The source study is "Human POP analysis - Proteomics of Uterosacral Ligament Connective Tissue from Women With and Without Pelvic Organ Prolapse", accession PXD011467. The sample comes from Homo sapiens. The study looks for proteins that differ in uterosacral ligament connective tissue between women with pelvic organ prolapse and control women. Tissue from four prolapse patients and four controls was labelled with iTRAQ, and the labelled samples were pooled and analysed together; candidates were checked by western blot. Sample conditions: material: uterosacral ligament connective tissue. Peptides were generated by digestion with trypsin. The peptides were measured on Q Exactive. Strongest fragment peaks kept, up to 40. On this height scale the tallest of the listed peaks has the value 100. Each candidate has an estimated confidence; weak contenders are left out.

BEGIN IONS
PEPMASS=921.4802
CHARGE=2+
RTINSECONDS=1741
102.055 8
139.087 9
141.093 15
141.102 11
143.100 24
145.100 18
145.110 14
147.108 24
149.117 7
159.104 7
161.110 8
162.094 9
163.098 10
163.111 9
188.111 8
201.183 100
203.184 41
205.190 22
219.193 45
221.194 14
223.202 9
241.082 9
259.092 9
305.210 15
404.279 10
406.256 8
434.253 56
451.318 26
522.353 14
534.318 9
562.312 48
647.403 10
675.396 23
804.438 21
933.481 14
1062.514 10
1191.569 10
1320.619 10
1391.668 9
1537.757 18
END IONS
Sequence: [+304.2054]-EQLEEEEEAK[+304.2054]
How sure: secure
Modifications: an iTRAQ 8-plex tag on the N-terminus and an iTRAQ 8-plex tag on K10
Molecular formula: C64[13C]14H128N18[15N]2O30
Calculated monoisotopic mass: 1840.9516 Da
Precursor error: -3.1 ppm
Explained intensity: 39%
Species: Homo sapiens
Observed mass: 1840.946 Da
Stretches of unproven order: none
Peaks accounted for:
- 102.06: imm E
- 305.21: cleaved tag
- 406.26: a1
- 434.25: b1
- 451.32: y1
- 522.35: y2
- 534.32: a2
- 562.31: b2
- 647.40: a3
- 675.40: b3
- 804.44: b4
- 933.48: b5
- 1062.51: b6
- 1191.57: b7
- 1320.62: b8
- 1391.67: b9